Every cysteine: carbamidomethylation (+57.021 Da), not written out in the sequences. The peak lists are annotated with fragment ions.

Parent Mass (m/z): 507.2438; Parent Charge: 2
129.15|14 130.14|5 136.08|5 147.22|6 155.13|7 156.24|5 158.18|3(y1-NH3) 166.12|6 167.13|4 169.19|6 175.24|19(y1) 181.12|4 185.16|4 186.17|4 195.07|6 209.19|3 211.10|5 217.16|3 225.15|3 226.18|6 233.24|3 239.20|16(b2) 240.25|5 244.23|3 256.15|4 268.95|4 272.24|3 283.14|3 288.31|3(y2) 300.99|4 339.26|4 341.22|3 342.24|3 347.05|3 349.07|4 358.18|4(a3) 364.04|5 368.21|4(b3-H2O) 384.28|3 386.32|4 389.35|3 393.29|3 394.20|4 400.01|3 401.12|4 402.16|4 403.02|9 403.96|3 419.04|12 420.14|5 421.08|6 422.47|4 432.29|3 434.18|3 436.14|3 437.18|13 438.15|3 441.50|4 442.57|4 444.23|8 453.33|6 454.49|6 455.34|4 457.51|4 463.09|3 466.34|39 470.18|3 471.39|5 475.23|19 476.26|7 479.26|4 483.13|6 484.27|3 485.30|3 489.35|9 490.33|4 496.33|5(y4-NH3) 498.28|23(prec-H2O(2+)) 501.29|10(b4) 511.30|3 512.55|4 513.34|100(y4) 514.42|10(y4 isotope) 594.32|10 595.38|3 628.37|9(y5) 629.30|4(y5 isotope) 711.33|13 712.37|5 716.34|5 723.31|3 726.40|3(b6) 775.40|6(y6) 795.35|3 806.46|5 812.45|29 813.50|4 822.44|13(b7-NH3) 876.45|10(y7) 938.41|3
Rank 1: HTM[Oxidation]DPQLR
Assignment confidence: 99%
PTMs: oxidation on M3
Molecular formula: C41H68N14O14S
Bond coverage: 6 of 7
Source protein: Fatty acid synthase (FASN, P49327)
Termini: one end was not made by the enzyme

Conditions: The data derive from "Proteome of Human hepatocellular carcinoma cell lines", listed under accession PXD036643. In terms of species, the sample is from Homo sapiens. Experimental condition: run type: fraction series; strain: HCCLM3; material: cultured cells; health: hepatocellular carcinoma; medium: DMEM with 10% fetal bovine serum; extract: whole-cell lysate tryptic peptides, high-pH reversed-phase fractionated; fraction: 2. Digestion enzyme: trypsin. Precursors were fragmented using HCD; instrument: Q Exactive HF. MS2 resolution: low (0.5 m/z tolerance).